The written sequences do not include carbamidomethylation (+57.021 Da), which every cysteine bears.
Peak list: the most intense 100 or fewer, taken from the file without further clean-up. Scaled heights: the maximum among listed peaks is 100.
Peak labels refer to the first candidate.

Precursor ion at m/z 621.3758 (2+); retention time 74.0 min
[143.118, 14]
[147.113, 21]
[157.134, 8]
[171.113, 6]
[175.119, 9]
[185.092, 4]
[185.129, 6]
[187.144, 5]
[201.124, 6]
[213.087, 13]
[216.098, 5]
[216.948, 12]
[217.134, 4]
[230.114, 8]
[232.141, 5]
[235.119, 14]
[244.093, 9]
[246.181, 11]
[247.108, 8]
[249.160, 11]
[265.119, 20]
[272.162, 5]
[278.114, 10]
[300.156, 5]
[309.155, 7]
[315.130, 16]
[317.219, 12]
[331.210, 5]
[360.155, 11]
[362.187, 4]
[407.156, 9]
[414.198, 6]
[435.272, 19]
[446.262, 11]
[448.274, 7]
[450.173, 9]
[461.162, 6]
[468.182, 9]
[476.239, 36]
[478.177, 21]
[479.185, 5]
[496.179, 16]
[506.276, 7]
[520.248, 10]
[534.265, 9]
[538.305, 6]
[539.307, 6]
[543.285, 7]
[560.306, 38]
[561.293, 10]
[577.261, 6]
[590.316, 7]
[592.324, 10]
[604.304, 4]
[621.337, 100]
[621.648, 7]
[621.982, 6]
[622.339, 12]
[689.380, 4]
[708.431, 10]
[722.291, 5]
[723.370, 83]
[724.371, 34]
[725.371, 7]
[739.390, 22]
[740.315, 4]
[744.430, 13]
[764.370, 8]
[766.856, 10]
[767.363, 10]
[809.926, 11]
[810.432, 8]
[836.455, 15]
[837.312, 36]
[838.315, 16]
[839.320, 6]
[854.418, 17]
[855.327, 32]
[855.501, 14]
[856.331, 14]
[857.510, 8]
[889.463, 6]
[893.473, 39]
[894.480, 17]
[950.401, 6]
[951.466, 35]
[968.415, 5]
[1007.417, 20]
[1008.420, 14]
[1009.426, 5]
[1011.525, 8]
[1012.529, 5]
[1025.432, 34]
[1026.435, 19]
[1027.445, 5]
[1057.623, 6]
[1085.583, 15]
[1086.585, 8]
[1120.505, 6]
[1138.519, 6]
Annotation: y(1) (147.11), y(3) (317.22), y(8) (744.43), y(9) (857.51), y(11) (1057.62), b(2) (185.13), b(3) (272.16), a(2) (157.13)
Likeliest peptide: AISLLTSPAAGIK (very likely)
Elemental formula: C56H100N14O17
Calculated monoisotopic mass: 1240.7391 Da
Share of listed intensity explained: 6%
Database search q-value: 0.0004
Source protein: Nuclear protein MDM1 (MDM1, E1B8C7)
Position in protein: 660-672
Organism: Bos taurus
Measured neutral mass: 1240.737 Da
Order taken from the database: A1-I2, T6-A10, G11-I12
Probable second peptide in the scan: EDNHPFDLGLYNEAVK/3 at m/z 620.96, with y(2) (246.18), y(4) (446.26), b(4) (496.18), y(5) (560.31), y(6) (723.37), y(7) (836.46), b(7) (855.33), y(8) (893.47), b(8) (968.42), b(9) (1025.43), b(10) (1138.52)

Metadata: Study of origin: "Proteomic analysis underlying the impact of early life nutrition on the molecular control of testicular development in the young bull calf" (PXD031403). In terms of species, the sample is from Bos taurus. Recorded for this sample: material: testes parenchyma. Proteolysis was carried out with trypsin. Fragmentation: HCD; instrument: Q Exactive.